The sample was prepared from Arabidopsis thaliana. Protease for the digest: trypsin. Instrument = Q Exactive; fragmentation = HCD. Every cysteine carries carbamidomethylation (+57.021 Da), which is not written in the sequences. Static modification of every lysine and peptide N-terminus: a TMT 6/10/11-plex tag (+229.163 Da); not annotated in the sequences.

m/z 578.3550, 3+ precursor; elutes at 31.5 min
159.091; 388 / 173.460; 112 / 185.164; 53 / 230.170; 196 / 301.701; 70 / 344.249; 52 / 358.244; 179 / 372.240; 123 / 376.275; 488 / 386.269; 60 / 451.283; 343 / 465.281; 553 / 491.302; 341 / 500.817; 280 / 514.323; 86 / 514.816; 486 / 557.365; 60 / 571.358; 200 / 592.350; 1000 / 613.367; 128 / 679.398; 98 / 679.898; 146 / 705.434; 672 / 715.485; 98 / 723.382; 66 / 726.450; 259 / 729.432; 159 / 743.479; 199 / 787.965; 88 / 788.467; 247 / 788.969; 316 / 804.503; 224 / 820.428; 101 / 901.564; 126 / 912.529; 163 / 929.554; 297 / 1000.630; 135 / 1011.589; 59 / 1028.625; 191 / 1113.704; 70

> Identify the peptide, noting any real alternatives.
RPFLWVITDK (prob. 0.99)

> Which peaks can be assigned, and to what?
159.091 -> imm W, 230.170 -> tag ion, 372.240 -> b4 2+, 376.275 -> y1, 386.269 -> b1, 465.281 -> b5 2+, 491.302 -> y2, 514.816 -> b6 2+, 571.358 -> b7 2+, 592.350 -> y3, 613.367 -> b3-NH3, 679.398 -> b9 2+, 679.898 -> b9 2+ isotope, 705.434 -> y4, 715.485 -> a4, 726.450 -> b4-NH3, 743.479 -> b4, 804.503 -> y5, 901.564 -> a5, 912.529 -> b5-NH3, 929.554 -> b5, 1000.630 -> a6, 1011.589 -> b6-NH3, 1028.625 -> b6

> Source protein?
UDP-glycosyltransferase 75B1 (UGT75B1, Q9LR44), residues 288 to 297 (not unique: other genes encoding it, 8).

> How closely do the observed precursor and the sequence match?
Theoretical m/z 578.3553; mass error -0.6 ppm.